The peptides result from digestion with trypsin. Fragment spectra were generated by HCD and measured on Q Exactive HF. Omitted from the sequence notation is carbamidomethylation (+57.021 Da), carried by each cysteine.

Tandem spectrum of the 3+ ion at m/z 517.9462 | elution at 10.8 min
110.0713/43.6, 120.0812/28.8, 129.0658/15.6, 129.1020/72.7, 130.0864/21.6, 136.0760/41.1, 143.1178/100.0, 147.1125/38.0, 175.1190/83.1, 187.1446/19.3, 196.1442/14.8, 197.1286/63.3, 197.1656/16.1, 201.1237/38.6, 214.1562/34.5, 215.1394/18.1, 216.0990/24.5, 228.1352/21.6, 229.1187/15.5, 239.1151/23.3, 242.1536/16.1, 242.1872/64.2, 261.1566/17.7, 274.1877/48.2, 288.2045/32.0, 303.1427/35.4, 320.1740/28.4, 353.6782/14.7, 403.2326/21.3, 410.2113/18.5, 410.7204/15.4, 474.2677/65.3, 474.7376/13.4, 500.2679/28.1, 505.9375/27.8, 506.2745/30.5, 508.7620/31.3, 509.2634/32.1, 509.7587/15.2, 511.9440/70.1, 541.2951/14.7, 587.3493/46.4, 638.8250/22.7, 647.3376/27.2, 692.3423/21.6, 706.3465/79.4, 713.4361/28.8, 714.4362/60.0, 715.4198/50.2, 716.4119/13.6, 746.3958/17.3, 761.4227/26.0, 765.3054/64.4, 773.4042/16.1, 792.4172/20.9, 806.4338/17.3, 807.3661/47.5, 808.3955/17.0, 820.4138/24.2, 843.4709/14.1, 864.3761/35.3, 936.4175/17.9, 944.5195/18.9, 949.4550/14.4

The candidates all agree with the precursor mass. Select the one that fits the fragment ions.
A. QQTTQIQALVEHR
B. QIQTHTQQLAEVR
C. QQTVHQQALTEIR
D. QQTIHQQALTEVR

B, which is QIQTHTQQLAEVR. Matches among the b and y ions: 1 for A, 10 for B, 2 for C and 5 for D.

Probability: 0.99
Interpreted peaks: 175.1190: y1, 274.1877: y2, 403.2326: y3, 474.2677: y4, 587.3493: y5, 715.4198: y6, 843.4709: y7, 944.5195: y8, 541.2951: y9^2, 242.1536: b2, 647.3376: y11-17^2, 692.3423: b6-17, 410.2113: b7-18^2, 474.7376: b8-17^2, 214.1562: a2, 511.9440: prec-18^3, 110.0713: imm. H